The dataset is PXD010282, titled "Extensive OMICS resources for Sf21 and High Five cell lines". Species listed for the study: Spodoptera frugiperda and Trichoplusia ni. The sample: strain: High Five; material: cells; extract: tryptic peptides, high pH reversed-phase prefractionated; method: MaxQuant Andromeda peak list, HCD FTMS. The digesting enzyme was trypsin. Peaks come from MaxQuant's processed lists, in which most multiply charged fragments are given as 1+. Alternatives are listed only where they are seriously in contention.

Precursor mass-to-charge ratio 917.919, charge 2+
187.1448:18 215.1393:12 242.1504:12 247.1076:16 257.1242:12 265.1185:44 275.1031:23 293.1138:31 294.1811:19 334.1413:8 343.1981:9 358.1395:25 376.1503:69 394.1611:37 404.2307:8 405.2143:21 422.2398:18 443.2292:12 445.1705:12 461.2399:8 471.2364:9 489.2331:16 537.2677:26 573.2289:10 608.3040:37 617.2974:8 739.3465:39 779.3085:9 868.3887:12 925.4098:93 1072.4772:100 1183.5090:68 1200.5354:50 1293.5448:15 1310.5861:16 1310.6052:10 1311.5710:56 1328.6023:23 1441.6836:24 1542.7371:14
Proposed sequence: EYTLQQFGEMADQFK
Chance of being right: 0.99
Modifications: none | Formula: C82H119N19O27S | Calculated monoisotopic mass: 1833.8244 Da | Intensity explained: 88% | Neutral mass: 1833.823 Da
What each peak is:
- 294.1811: y2
- 422.2398: y3
- 537.2677: y4
- 608.3040: y5
- 739.3465: y6
- 868.3887: y7
- 925.4098: y8
- 1072.4772: y9
- 1200.5354: y10
- 1328.6023: y11
- 1441.6836: y12
- 1542.7371: y13
- 293.1138: b2
- 394.1611: b3
- 404.2307: y3-H2O
- 405.2143: y3-NH3
- 1183.5090: y10-NH3
- 1310.5861: y11-H2O
- 1311.5710: y11-NH3
- 275.1031: b2-H2O
- 376.1503: b3-H2O
- 489.2331: b4-H2O
- 617.2974: b5-H2O
- 265.1185: a2
- 187.1448: int(TL-CO)
- 215.1393: int(TL)
- 242.1504: int(LQ)
- 257.1242: int(QQ)
- 334.1413: int(FGE)
- 343.1981: int(TLQ)